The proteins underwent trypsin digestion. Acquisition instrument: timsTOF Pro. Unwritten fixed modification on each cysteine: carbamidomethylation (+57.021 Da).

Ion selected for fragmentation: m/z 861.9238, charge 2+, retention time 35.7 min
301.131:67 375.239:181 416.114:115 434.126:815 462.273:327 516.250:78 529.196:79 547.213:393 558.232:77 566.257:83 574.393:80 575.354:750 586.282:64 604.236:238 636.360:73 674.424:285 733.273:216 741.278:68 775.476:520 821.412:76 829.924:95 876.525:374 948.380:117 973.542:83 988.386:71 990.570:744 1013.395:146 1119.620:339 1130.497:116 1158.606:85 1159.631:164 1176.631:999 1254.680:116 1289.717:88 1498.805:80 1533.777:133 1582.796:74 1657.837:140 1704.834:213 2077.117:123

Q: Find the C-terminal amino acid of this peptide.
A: R, that is, arginine.

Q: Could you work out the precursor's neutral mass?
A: Multiplying (m/z − 1.00728) by 2 gives a neutral mass of 1721.833 Da.

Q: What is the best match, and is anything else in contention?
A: (ac)-M(ox)EDLGENTTVLSSLR [0.99]

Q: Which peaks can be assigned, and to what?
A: y3 +SLR (375.24) | y4 +S (462.27) | y5 +L (575.35) | y6 +V (674.42) | y7 +T (775.48) | y8 +T (876.53) | y9 +N (990.57) | y10 +E (1119.62) | y11 +G (1176.63) | y12 +L (1289.72) | y14 +ED (1533.78) | b3 +(ac)-M(ox)ED (434.13) | b4 +L (547.21) | b5 +G (604.24) | b6 +E (733.27) | b8 +NT (948.38) | y9-17 (973.54) | y11-18 (1158.61) | y12-18^2+ (636.36) | b3-18 (416.11) | b4-18 (529.20) | b10-18 (1130.50) | parent-64^2+ (829.92)

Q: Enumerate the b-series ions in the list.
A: b3, b4, b5, b6 and b8.

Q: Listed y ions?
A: y3, y4, y5, y6, y7, y8, y9, y10, y11, y12 and y14.

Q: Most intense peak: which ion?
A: Ion: y11. m/z: 1176.631. Corresponds to the last 11 residues (GENTTVLSSLR), charge 1+.

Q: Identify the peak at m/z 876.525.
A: The signal at m/z 876.525 corresponds to y8, namely the last 8 residues (TTVLSSLR), charge 1+.